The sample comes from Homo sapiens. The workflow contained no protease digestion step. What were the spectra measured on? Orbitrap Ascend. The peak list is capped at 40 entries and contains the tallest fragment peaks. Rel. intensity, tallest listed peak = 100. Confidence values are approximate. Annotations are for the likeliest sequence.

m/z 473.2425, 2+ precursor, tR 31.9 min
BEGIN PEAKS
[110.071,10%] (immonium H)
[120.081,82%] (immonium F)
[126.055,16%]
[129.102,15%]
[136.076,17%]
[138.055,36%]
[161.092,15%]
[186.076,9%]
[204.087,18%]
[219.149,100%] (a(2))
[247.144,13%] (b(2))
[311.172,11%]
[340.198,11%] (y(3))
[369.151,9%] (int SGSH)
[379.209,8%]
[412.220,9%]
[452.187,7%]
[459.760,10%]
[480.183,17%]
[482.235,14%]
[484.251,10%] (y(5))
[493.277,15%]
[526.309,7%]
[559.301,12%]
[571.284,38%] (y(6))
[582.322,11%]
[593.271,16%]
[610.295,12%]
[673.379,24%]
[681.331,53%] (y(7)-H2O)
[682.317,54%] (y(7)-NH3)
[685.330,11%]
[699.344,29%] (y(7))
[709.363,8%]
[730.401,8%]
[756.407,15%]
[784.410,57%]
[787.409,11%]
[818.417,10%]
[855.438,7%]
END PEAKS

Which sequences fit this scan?
FVQSGSHLA - confident, 99%